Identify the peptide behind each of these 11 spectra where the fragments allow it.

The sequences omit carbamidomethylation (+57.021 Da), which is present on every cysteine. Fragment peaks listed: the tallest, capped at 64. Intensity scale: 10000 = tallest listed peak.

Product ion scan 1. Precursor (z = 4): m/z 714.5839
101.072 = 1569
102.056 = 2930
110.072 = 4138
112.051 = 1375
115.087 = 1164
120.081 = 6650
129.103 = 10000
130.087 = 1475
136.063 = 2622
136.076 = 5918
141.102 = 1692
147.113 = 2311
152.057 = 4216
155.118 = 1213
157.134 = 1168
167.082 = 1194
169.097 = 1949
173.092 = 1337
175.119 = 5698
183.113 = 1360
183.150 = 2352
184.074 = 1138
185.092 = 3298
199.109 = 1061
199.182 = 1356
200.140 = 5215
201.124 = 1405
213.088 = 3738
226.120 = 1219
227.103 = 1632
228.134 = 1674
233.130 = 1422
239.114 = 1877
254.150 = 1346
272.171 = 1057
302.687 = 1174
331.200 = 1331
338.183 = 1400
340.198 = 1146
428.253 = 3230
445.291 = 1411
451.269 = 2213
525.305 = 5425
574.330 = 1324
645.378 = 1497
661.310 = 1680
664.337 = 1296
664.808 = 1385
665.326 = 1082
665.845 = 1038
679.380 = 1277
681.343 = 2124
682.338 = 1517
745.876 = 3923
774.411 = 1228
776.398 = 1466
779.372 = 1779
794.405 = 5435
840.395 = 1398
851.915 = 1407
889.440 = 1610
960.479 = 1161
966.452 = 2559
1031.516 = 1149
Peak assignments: none made
Peptide call: unidentified

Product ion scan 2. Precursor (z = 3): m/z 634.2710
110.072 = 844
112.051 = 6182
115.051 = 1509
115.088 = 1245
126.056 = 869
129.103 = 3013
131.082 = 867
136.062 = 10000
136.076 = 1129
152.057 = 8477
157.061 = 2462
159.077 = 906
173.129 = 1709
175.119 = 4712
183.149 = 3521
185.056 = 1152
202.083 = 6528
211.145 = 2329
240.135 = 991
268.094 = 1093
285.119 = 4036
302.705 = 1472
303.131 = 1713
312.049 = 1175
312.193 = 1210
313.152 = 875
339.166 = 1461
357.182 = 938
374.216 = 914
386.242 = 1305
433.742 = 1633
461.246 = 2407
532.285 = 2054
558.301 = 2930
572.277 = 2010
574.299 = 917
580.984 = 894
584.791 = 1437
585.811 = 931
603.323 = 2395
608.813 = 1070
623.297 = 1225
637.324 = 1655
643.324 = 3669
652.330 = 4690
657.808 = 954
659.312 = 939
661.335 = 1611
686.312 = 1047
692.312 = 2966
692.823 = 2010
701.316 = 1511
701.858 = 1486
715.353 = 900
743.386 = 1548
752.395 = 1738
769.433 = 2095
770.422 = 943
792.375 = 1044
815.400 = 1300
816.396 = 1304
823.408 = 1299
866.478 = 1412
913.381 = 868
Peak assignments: 175.119 = y1, 374.216 = y3, 461.246 = y4, 532.285 = y5, 603.323 = y6, 823.408 = y8, 623.297 = y11++, 202.083 = b2, 303.131 = b3, 574.299 = y11-H3PO4++, 657.808 = y12-H3PO4++, 701.316 = y13-H3PO4++, 185.056 = b2-NH3, 285.119 = b3-H2O, 136.076 = imm. Y
Peptide call: SNTVSS(+79.97)VRS(+79.97)GYAASAQR
Conf.: 90%
Other candidates: SNTVS(+79.97)SVRS(+79.97)GYAASAQR (confidence 5%)
Too few site-determining ions to place the modification firmly.
Formula: C70H119N25O33P2 | Explained intensity: 25%

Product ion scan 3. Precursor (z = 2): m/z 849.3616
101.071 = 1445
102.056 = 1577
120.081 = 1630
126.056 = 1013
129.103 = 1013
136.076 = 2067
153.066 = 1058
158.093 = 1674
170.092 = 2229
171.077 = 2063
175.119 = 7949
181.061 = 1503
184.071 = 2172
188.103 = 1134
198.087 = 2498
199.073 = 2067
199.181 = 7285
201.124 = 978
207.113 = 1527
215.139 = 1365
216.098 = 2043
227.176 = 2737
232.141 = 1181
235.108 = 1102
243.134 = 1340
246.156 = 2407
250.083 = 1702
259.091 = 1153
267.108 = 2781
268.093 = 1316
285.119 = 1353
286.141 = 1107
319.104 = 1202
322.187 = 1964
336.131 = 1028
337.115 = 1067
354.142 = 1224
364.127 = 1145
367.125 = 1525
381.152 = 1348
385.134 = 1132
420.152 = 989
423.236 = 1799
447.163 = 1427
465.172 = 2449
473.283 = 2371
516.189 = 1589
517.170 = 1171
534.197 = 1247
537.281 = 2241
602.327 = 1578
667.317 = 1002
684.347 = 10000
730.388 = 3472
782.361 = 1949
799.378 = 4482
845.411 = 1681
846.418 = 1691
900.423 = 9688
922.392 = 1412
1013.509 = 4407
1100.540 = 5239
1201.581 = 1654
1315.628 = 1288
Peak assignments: 175.119 = y1, 322.187 = y2, 423.236 = y3, 537.281 = y4, 684.347 = y5, 799.378 = y6, 900.423 = y7, 1013.509 = y8, 1100.540 = y9, 1201.581 = y10, 1315.628 = y11, 216.098 = b2, 158.093 = y1-NH3, 667.317 = y5-NH3, 198.087 = b2-H2O, 199.073 = b2-NH3, 285.119 = b3-H3PO4, 101.071 = a1, 188.103 = a2, 201.124 = int. SL, 215.139 = int. LT, 120.081 = imm. F
Peptide call: QSS(+79.97)NTSLTDFNTFR
Conf.: 95%
Other candidates: QS(+79.97)SNTSLTDFNTFR (confidence 5%)
Too few site-determining ions to place the modification firmly.
Formula: C68H105N20O29P | Explained intensity: 48%

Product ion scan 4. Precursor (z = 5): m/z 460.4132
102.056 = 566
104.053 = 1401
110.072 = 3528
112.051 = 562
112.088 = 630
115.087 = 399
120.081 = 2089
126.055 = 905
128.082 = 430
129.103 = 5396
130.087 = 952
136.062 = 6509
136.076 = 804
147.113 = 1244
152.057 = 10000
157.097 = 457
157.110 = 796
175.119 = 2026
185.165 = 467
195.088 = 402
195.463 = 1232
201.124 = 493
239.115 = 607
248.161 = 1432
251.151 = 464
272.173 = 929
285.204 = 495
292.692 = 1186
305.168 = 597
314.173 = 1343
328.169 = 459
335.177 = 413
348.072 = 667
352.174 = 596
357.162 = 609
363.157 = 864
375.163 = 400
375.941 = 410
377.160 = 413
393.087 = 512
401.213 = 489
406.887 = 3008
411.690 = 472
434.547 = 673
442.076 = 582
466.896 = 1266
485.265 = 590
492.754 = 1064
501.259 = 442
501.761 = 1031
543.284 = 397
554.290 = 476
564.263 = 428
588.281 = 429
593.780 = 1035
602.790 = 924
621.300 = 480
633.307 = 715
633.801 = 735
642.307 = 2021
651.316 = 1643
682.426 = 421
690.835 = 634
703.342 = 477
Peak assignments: none made
Peptide call: unidentified

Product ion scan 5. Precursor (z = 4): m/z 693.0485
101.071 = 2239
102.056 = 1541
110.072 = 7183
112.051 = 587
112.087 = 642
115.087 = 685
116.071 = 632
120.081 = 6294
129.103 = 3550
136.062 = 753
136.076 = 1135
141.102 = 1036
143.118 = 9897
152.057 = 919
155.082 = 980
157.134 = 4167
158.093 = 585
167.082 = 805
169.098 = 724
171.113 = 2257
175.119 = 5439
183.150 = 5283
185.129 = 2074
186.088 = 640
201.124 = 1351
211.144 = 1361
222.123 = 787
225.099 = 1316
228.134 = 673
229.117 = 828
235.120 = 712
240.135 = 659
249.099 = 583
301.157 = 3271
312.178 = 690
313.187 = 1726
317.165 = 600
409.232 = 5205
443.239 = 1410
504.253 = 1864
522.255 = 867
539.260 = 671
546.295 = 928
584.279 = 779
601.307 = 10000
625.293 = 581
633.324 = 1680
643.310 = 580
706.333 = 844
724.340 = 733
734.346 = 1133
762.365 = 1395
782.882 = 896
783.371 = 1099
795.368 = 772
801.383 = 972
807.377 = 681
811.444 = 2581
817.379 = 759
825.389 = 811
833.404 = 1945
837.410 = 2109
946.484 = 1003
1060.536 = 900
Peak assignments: none made
Peptide call: unknown

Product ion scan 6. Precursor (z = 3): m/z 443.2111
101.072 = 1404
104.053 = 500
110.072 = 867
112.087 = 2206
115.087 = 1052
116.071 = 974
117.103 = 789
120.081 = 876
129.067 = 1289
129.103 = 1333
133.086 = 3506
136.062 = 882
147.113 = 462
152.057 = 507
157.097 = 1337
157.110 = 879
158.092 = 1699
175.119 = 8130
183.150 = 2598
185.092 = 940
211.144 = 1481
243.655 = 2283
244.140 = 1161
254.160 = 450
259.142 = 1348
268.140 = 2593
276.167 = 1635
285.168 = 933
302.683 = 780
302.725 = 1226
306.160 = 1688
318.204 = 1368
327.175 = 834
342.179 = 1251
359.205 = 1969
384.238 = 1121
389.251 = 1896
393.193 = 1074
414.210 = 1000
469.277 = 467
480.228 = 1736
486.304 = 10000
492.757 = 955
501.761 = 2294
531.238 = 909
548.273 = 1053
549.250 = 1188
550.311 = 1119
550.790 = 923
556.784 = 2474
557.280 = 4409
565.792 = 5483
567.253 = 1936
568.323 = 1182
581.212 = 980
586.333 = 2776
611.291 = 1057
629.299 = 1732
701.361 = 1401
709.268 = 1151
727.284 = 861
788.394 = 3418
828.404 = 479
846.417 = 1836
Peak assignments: 175.119 = y1, 306.160 = y2, 393.193 = y3, 480.228 = y4, 384.238 = b3, 568.323 = b5, 157.110 = y1-H2O, 158.092 = y1-NH3, 549.250 = y5-H3PO4, 846.417 = y8-H3PO4, 501.761 = y9-H3PO4++, 565.792 = y10-H3PO4++, 550.311 = b5-H2O, 101.072 = imm. Q, 104.053 = imm. M, 112.087 = imm. R-NH3
Peptide call: VQRPSLS(+79.97)SSMR
Conf.: 50%
Other candidates: VQRPS(+79.97)LSSSMR (confidence 45%)
Too few site-determining ions to place the modification firmly.

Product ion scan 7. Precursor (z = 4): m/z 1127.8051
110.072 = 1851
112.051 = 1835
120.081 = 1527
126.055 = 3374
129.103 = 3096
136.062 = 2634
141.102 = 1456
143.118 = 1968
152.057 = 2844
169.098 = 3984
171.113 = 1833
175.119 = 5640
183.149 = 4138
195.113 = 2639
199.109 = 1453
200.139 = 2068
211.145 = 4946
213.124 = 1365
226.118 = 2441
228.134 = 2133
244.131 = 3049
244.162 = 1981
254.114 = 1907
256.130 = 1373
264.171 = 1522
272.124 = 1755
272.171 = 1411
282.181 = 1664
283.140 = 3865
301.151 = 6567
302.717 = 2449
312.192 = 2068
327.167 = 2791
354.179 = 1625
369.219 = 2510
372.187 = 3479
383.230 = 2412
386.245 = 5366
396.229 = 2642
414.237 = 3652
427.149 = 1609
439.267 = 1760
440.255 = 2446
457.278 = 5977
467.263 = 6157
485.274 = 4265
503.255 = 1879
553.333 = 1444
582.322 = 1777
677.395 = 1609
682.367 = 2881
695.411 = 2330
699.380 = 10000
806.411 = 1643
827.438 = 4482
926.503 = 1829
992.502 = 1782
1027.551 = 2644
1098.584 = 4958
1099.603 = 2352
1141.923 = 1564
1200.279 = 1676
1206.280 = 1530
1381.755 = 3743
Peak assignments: none made
Peptide call: no reliable match

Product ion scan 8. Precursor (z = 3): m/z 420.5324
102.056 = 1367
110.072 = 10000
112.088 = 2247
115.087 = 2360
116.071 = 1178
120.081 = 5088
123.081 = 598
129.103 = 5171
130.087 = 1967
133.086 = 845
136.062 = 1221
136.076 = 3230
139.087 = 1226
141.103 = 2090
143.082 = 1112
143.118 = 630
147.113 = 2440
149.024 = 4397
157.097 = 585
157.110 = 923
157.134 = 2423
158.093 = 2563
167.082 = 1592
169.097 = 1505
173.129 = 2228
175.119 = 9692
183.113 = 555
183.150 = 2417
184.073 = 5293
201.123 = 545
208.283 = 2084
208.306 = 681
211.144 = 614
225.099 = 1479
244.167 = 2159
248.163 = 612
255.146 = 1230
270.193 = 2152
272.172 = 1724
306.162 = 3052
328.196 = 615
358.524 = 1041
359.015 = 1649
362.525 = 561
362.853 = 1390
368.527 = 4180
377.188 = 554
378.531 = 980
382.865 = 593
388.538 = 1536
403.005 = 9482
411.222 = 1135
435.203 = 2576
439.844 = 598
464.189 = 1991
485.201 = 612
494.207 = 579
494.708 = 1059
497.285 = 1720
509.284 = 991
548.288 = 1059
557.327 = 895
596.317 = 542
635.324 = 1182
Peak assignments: 175.119 = y1, 306.162 = y2, 435.203 = y3, 548.288 = y4, 635.324 = y5, 270.193 = b2, 157.110 = y1-H2O, 158.093 = y1-NH3, 102.056 = imm. E, 112.088 = imm. R-NH3
Peptide call: RLSTS(+79.97)SIEMR
Conf.: 40%
Other candidates: RLS(+79.97)TSSIEMR (confidence 30%); RLST(+79.97)SSIEMR (confidence 20%); RLSTSS(+79.97)IEMR (confidence 10%)
Too few site-determining ions to place the modification firmly.

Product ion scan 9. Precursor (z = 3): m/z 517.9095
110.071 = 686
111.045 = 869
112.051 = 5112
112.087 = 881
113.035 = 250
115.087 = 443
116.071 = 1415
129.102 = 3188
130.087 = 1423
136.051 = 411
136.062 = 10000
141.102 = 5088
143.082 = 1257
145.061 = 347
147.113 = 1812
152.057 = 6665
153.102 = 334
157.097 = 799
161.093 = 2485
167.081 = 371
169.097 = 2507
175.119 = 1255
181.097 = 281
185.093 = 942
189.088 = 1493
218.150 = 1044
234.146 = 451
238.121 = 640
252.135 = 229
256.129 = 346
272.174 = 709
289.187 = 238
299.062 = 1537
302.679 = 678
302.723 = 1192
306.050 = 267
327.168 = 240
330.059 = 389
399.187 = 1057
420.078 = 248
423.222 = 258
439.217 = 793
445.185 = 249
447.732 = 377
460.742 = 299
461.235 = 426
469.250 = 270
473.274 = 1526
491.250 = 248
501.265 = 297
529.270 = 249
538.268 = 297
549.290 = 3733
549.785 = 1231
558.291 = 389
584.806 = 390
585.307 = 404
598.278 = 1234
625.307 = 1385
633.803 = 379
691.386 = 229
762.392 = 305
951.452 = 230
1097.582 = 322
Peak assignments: 147.113 = y1, 218.150 = y2, 289.187 = y3, 473.274 = y5, 598.278 = y12++, 633.803 = y13++, 189.088 = b2, 129.102 = y1-H2O, 130.087 = y1-NH3, 1097.582 = y12-H3PO4, 549.290 = y12-H3PO4++, 584.806 = y13-H3PO4++, 447.732 = b10-H2O++, 161.093 = a2, 238.121 = int. SPA-H2O, 256.129 = int. SPA, 327.168 = int. PSAA, 112.087 = imm. R-NH3, 549.785 = y12-H3PO4++ 13C, 585.307 = y13-H3PO4++ 13C
Peptide call: TSPAPSSGRAS(+79.97)PSAAK
Conf.: 70%
Other candidates: TSPAPS(+79.97)SGRASPSAAK (confidence 10%); TSPAPSS(+79.97)GRASPSAAK (confidence 5%)
Too few site-determining ions to place the modification firmly.

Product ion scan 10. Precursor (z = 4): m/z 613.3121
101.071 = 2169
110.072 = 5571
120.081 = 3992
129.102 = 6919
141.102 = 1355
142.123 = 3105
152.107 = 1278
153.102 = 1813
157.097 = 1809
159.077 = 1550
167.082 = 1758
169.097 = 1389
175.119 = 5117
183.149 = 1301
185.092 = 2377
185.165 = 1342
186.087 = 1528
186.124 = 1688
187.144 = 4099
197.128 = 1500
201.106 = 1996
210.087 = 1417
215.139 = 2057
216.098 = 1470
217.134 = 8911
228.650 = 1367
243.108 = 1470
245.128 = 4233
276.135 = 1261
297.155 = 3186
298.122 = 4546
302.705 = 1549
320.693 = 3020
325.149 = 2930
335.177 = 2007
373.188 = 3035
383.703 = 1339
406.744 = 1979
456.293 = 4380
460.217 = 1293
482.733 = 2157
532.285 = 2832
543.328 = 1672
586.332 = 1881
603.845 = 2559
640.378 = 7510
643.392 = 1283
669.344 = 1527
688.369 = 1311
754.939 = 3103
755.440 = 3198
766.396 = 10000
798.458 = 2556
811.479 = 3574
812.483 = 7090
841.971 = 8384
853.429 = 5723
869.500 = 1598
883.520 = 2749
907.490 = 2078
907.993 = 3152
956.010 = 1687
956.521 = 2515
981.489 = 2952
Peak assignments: none made
Peptide call: not identified

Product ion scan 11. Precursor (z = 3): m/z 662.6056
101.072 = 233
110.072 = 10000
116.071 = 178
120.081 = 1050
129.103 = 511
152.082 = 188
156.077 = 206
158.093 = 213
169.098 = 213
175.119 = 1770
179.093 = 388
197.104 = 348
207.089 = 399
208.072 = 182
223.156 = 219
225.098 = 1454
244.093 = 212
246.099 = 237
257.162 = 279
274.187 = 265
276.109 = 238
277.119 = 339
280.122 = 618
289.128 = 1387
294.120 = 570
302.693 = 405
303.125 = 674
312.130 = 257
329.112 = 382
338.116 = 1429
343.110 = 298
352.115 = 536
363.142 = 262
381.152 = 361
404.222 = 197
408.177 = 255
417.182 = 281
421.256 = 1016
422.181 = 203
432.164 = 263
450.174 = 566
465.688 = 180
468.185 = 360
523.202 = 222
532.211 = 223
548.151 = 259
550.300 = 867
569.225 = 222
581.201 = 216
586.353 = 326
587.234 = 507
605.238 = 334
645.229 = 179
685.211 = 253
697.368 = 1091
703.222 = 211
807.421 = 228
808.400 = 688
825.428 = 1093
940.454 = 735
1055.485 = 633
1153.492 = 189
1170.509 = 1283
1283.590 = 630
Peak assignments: 175.119 = y1, 274.187 = y2, 421.256 = y3, 550.300 = y4, 697.368 = y5, 825.428 = y6, 940.454 = y7, 1055.485 = y8, 1170.509 = y9, 1283.590 = y10, 225.098 = b2, 312.130 = b3, 703.222 = b6, 352.115 = b6++, 581.201 = b10++, 645.229 = b11++, 158.093 = y1-NH3, 257.162 = y2-NH3, 807.421 = y6-H2O, 808.400 = y6-NH3, 1153.492 = y9-NH3, 207.089 = b2-H2O, 294.120 = b3-H2O, 381.152 = b4-H3PO4, 468.185 = b5-H3PO4, 548.151 = b5-H2O, 605.238 = b6-H3PO4, 685.211 = b6-H2O, 303.125 = b6-H3PO4++, 343.110 = b6-H2O++, 417.182 = b8-H3PO4++, 532.211 = b10-H3PO4++, 197.104 = a2, 244.093 = int. DQ, 277.119 = int. FE, 101.072 = imm. Q, 110.072 = imm. H, 120.081 = imm. F
Peptide call: HSSS(+79.97)SHLDDDQFEFVR
Conf.: 55%
Other candidates: HSS(+79.97)SSHLDDDQFEFVR (confidence 30%); HSSSS(+79.97)HLDDDQFEFVR (confidence 10%)
Too few site-determining ions to place the modification firmly.

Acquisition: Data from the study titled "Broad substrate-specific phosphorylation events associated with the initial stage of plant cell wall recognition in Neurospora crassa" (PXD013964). The sample under study is from Neurospora crassa. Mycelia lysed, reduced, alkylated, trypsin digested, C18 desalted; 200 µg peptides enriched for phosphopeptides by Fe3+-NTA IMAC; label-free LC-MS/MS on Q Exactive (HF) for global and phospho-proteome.